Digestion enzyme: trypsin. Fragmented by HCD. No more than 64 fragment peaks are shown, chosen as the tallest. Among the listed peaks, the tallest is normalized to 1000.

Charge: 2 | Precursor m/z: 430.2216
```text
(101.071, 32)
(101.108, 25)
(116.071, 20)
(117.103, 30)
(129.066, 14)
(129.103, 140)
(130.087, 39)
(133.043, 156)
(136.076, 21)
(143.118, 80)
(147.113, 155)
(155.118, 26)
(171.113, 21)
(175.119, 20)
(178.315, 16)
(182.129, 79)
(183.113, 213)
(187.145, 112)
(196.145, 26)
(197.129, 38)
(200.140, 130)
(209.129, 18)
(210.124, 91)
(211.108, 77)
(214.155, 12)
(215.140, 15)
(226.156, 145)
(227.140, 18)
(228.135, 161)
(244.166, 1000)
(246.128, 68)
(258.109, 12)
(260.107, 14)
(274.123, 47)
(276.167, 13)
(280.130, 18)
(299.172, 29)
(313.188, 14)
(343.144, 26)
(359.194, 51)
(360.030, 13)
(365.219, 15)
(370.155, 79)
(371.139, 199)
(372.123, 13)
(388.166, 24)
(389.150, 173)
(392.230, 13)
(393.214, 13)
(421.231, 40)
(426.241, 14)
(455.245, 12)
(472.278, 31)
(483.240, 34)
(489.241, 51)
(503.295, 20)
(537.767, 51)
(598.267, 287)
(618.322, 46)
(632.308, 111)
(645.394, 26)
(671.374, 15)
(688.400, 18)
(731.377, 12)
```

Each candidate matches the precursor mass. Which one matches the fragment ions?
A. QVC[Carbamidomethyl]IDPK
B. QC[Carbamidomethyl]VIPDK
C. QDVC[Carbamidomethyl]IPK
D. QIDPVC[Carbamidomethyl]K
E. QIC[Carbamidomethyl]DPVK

A = QVC[Carbamidomethyl]IDPK. b and y ion matches: 8 for A, 5 for B, 3 for C, 2 for D and 2 for E.

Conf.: near certain
Ion assignments: [(147.113, "y1 +K"), (244.166, "y2 +P"), (359.194, "y3 +D"), (472.278, "y4 +I"), (632.308, "y5 +C[Carbamidomethyl]"), (731.377, "y6 +V"), (228.135, "b2 +QV"), (388.166, "b3 +C[Carbamidomethyl]"), (129.103, "y1-H2O"), (130.087, "y1-NH3"), (226.156, "y2-H2O"), (227.140, "y2-NH3"), (210.124, "b2-H2O"), (211.108, "b2-NH3"), (370.155, "b3-H2O"), (371.139, "b3-NH3"), (483.240, "b4-H2O"), (598.267, "b5-H2O"), (101.071, "a1"), (200.140, "a2"), (246.128, "int(C[Carbamidomethyl]I-CO)"), (260.107, "int(VC[Carbamidomethyl])"), (274.123, "int(C[Carbamidomethyl]I)"), (389.150, "int(C[Carbamidomethyl]ID)"), (101.108, "Imm-K"), (133.043, "Imm-C(cam)")]